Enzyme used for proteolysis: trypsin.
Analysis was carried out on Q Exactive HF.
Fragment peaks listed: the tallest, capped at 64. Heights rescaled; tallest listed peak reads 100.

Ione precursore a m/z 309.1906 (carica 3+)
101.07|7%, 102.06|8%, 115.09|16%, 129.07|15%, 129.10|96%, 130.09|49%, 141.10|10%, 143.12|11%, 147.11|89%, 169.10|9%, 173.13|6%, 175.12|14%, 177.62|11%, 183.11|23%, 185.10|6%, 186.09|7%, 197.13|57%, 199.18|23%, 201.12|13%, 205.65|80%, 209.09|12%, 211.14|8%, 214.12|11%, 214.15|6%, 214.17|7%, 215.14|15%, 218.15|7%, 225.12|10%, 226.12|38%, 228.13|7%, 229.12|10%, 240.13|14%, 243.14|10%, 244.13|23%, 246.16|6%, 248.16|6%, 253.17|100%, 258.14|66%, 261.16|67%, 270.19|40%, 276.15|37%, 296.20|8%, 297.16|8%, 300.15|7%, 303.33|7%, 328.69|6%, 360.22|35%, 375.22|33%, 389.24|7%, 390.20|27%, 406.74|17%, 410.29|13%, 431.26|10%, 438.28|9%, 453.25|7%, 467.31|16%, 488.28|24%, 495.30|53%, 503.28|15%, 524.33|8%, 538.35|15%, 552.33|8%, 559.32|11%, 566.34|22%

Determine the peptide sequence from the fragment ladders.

Neutral precursor mass: 924.550 Da, from m/z 309.1906 at charge 3+.

y series | from C-terminus | start H2O + H+ (19.018):
y1 147.11: +128.09 = K
y2 261.16: +114.05 = N
y3 360.22: +99.06 = V
y4 431.26: +71.04 = A
y5 488.28: +57.02 = G
y6 559.32: +71.04 = A
The whole peptide (MH+) lies 366.24 above the last y ion, matching a stretch of undetermined residues

The b ladder begins at 1.007 (a proton) and is read from the N-terminus:
b2 270.19: +269.18 = maybe L/I + R; order not shown
b4 438.28: +168.09 = maybe A + P; order not shown
b5 495.30: +57.02 = G
b6 566.34: +71.04 = A
The gap from the last b ion to the whole peptide (MH+, less water) is 341.21, which corresponds to a stretch of undetermined residues

Given the precursor mass, the b ion at 270.19 and the y ion at 559.32 break bonds that are 97.05 apart: P

Result: (269.18 Da)PAGAVNK, incomplete where a mass is shown.

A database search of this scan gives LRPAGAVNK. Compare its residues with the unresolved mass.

269.18 = LR (calculated 269.185)
Its calculated mass is 924.550 Da, and the precursor gives 924.550.

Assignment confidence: very high
Peaks accounted for: internal AG-CO (101.07) | internal AG (129.07) | y1-H2O (129.10) | y1-NH3 (130.09) | internal PA-CO (141.10) | y1 (147.11) | internal PA (169.10) | b3-H2O²⁺ (175.12) | internal VN (214.12) | internal PAG (226.12) | internal GAV (228.13) | y2-H2O (243.14) | y2-NH3 (244.13) | b5²⁺ (248.16) | b2-NH3 (253.17) | y2 (261.16) | b2 (270.19) | internal PAGA (297.16) | y7²⁺ (328.69) | y3 (360.22) | y8²⁺ (406.74) | a4 (410.29) | y4 (431.26) | b4 (438.28) | a5 (467.31) | y5 (488.28) | b5 (495.30) | a6 (538.35) | y6 (559.32) | b6 (566.34)